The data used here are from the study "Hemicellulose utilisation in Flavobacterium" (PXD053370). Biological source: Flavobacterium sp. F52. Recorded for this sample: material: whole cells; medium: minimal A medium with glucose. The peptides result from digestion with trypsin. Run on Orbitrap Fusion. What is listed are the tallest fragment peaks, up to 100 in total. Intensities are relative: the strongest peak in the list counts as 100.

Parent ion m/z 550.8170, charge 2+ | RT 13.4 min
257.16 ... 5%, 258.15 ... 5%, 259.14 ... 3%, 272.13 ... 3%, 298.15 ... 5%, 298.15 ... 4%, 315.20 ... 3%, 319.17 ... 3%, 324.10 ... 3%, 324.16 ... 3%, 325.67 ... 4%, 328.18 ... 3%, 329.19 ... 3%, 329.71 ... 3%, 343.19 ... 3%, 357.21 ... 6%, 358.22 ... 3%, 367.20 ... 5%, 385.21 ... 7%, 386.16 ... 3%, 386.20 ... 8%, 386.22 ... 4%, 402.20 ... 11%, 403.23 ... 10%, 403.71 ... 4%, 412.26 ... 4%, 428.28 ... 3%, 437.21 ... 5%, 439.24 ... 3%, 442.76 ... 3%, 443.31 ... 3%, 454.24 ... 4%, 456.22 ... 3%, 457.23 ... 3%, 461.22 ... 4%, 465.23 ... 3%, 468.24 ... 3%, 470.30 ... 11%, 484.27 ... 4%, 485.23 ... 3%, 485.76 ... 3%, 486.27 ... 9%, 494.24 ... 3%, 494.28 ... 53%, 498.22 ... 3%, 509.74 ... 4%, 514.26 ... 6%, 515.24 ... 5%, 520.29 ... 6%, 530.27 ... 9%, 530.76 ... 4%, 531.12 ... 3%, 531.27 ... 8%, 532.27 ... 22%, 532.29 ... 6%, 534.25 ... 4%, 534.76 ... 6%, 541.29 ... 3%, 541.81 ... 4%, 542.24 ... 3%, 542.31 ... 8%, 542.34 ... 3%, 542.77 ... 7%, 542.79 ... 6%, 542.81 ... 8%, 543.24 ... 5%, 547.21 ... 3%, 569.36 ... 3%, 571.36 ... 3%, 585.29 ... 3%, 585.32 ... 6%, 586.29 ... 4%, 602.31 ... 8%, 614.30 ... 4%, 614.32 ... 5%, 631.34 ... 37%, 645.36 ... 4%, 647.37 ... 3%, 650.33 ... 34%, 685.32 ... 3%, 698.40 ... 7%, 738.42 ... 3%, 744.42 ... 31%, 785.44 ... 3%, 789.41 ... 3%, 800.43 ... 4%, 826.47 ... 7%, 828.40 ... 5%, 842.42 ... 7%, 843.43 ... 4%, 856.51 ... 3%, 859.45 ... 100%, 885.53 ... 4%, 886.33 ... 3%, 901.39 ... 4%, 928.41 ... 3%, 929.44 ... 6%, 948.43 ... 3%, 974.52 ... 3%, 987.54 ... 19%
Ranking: {"IKDIVEQQK": 0.99}
Modified residues: none | Molecular formula: C48H85N13O16 | Theoretical neutral mass: 1099.6237 Da | Share of listed intensity explained: 51% | Stretches of unproven order: Q8-K9
Ions assigned:
403.23: y3+
532.27: y4+
631.34: y5+
744.42: y6+
859.45: y7+
987.54: y8+
494.28: y8++
357.21: b3+
470.30: b4+
569.36: b5+
698.40: b6+
826.47: b7+
257.16: y2-H2O+
386.20: y3-NH3+
514.26: y4-H2O+
515.24: y4-NH3+
614.32: y5-NH3+
842.42: y7-NH3+
485.76: y8-NH3++
541.81: precursor-H2O++
328.18: int DIV
386.16: int EQQ
457.23: int DIVE
485.23: int VEQQ